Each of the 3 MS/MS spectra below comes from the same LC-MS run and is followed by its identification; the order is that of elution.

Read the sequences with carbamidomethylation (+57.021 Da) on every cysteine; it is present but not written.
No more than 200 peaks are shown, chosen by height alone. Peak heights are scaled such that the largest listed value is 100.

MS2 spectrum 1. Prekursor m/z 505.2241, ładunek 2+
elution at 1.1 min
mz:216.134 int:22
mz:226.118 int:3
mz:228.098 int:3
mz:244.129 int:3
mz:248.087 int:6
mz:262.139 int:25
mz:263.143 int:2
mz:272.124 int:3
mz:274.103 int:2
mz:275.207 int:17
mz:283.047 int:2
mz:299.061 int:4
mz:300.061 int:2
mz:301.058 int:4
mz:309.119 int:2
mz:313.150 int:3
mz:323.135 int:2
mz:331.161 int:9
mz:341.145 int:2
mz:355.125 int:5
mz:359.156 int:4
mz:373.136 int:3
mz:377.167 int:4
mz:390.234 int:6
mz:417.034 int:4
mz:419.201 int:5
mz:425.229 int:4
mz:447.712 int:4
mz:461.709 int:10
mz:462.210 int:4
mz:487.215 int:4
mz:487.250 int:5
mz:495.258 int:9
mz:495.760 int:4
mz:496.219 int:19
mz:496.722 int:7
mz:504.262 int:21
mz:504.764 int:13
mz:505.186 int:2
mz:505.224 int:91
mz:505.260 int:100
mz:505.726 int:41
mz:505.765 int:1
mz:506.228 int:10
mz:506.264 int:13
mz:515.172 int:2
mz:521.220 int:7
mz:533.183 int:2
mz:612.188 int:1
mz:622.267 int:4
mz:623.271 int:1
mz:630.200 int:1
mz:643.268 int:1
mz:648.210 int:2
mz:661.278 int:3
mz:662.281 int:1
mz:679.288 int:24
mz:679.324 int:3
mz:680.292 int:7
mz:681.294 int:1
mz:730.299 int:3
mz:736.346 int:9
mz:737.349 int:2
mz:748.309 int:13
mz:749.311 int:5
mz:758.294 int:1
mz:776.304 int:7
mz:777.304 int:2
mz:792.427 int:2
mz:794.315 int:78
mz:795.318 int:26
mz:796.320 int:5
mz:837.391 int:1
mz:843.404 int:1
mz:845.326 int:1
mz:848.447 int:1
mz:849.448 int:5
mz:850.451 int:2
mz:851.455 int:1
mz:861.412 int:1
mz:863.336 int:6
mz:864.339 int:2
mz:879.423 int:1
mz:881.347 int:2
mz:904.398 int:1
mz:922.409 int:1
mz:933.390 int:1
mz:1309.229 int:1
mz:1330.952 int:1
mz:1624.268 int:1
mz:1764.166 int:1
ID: SKDGTGSDDK - very high
Chemical formula: C38H64N12O20 | Calculated mass: 1008.4360 Da | Mass error: -2.3 ppm | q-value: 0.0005
Peak annotations:
- 262.139: y2
- 377.167: y3
- 521.220: y5
- 622.267: y6
- 679.288: y7
- 794.315: y8
- 922.409: y9
- 461.709: y9(2+)
- 216.134: b2
- 331.161: b3
- 748.309: b8
- 863.336: b9
- 244.129: y2-18
- 359.156: y3-18
- 661.278: y7-18
- 776.304: y8-18
- 904.398: y9-18
- 313.150: b3-18
- 730.299: b8-18
- 845.326: b9-18
- 496.219: precursor-18(2+)
- 505.224: precursor(2+)
- 274.103: int(DGT)
- 263.143: y2 iso1
- 462.210: y9(2+) iso1
- 496.722: precursor-18(2+) iso1
- 505.726: precursor(2+) iso1
- 506.228: precursor(2+) iso2
- 623.271: y6 iso1
- 662.281: y7-18 iso1
- 680.292: y7 iso1
- 681.294: y7 iso2
- 749.311: b8 iso1
- 777.304: y8-18 iso1
- 795.318: y8 iso1
- 796.320: y8 iso2
- 864.339: b9 iso1

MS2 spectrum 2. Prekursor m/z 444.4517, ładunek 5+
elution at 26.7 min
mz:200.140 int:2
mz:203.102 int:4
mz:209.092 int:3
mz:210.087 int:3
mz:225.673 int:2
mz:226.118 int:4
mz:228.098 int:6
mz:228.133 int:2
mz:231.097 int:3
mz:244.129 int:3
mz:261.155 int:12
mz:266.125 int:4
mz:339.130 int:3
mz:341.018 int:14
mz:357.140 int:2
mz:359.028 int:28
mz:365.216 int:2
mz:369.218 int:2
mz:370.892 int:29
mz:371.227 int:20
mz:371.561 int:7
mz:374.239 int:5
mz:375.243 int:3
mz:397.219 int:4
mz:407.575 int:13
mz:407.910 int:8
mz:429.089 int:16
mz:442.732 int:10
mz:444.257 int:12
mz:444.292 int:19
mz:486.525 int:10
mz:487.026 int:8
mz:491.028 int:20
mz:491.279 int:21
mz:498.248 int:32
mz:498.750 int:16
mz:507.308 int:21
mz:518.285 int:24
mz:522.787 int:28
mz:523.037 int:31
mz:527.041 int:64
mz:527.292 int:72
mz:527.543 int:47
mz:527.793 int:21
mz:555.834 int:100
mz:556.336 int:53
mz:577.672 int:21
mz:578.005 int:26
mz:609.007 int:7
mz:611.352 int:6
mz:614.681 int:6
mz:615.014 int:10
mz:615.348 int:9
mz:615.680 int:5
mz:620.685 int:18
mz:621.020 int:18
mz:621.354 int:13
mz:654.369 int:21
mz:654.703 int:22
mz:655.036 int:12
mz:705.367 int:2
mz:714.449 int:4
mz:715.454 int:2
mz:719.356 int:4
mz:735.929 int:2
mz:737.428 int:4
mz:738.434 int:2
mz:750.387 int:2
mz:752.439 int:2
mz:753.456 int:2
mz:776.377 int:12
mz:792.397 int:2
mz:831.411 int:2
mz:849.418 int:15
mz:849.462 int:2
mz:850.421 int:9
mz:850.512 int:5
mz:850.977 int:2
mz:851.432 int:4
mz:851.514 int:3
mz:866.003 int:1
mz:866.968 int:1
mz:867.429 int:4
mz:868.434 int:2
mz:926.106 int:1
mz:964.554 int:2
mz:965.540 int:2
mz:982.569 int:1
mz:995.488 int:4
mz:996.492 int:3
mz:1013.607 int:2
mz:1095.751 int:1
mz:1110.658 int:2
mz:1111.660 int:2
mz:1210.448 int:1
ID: IGSTENLKHQPGGGKVQIINK - high
Chemical formula: C96H164N30O30 | Calculated mass: 2217.2230 Da | Mass error: -0.4 ppm | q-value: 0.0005
Peak annotations:
- 261.155: y2
- 374.239: y3
- 714.449: y6
- 1013.607: y10
- 507.308: y10(2+)
- 1110.658: y11
- 555.834: y11(2+)
- 370.892: y11(3+)
- 752.439: y14(2+)
- 866.003: y16(2+)
- 577.672: y16(3+)
- 620.685: y17(3+)
- 654.369: y18(3+)
- 244.129: y2-17
- 611.352: y12-17(2+)
- 397.219: int(PGGGK)
- 371.227: y11(3+) iso1
- 371.561: y11(3+) iso2
- 375.243: y3 iso1
- 556.336: y11(2+) iso1
- 578.005: y16(3+) iso1
- 621.020: y17(3+) iso1
- 621.354: y17(3+) iso2
- 654.703: y18(3+) iso1
- 655.036: y18(3+) iso2
- 715.454: y6 iso1
- 1111.660: y11 iso1

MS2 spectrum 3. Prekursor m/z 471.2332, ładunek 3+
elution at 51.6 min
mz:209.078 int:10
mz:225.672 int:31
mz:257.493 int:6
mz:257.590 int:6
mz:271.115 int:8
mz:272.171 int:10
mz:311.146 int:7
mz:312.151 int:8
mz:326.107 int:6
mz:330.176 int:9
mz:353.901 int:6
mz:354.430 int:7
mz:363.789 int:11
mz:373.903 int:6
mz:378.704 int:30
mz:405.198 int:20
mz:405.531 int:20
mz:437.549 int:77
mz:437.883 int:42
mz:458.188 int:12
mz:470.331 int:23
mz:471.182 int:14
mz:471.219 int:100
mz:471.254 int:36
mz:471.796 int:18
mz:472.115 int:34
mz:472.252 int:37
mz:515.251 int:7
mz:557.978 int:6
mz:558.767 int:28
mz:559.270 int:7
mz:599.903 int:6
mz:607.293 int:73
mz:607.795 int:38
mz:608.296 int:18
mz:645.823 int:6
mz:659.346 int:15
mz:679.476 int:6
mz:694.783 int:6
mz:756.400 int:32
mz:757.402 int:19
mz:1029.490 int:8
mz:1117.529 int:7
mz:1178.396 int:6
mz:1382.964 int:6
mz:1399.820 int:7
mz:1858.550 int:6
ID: TPPSSGEPPKSGDR - high
Chemical formula: C58H94N18O23 | Calculated mass: 1410.6739 Da | Mass error: +2.7 ppm | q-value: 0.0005
Peak annotations:
- 659.346: y6
- 330.176: y6(2+)
- 756.400: y7
- 378.704: y7(2+)
- 1029.490: y10
- 515.251: y10(2+)
- 558.767: y11(2+)
- 607.293: y12(2+)
- 405.198: y12(3+)
- 437.549: y13(3+)
- 458.188: int(PSSGE)
- 405.531: y12(3+) iso1
- 437.883: y13(3+) iso1
- 559.270: y11(2+) iso1
- 607.795: y12(2+) iso1
- 608.296: y12(2+) iso2
- 757.402: y7 iso1

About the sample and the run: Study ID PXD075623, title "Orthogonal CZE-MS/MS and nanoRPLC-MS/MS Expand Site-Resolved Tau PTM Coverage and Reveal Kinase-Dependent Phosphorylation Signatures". The sample was obtained from Homo sapiens. FASP digestion: DTT reduction, iodoacetamide alkylation, overnight trypsin; CZE-MS/MS or nanoRPLC (C18, 70 min gradient) coupled to Orbitrap Exploris 480, DDA; search with variable phosphorylation, ptmRS localization. The sample: material: recombinant tau protein; treatment: GSK3β in vitro phosphorylation; tau isoform: 2N4R. The protease here was trypsin. Setup: Orbitrap Exploris 480, HCD.